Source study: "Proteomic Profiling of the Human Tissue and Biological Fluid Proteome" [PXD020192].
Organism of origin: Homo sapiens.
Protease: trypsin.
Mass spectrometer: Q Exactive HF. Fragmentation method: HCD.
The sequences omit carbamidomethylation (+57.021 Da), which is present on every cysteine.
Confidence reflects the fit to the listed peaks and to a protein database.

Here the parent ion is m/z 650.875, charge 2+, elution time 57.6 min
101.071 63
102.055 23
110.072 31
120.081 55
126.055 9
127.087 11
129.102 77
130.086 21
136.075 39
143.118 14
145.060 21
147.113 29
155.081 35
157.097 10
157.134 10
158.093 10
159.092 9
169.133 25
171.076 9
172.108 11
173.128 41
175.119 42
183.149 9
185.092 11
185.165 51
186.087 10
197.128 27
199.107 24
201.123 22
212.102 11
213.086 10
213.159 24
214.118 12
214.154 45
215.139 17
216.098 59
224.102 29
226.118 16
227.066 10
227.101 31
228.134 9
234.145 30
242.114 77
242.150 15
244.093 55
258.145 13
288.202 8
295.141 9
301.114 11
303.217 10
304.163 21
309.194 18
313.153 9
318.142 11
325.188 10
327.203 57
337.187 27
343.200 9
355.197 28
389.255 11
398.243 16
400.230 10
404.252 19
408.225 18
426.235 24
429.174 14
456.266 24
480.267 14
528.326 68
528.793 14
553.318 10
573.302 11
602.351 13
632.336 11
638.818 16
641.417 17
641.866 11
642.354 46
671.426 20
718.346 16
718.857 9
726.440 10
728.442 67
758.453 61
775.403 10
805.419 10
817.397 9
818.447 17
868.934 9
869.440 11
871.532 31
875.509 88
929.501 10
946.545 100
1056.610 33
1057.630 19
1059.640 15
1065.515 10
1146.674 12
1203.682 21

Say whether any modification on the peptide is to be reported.
Nope.

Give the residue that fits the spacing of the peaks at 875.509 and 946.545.
The interval measures 71.036 and matches alanine (A), residue mass 71.037.

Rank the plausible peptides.
PGSIAFSLPQRK
Estimated confidence: 99%
Other contenders: none

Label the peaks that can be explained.
y1	147.113
y2	303.217
y4	528.326
y5	641.417
y6	728.442
y7	875.509
y8	946.545
y9	1059.640
y10	1146.674
y11	1203.682
y11^2+	602.351
b2	155.081
b3	242.114
b4	355.197
b5	426.235
b6	573.302
y1-18	129.102
y1-17	130.086
b3-18	224.102
b4-18	337.187
b5-18	408.225
a2	127.087
a3	214.118
a4	327.203
p-18^2+	641.866
p-17^2+	642.354
int. GSI	258.145
imm. Q	101.071
imm. F	120.081

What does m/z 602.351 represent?
m/z 602.351 corresponds to y11^2+, i.e. the last 11 residues (GSIAFSLPQRK), charge 2+.

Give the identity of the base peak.
The signal at m/z 946.545 is annotated y8: the last 8 residues (AFSLPQRK), charge 1+.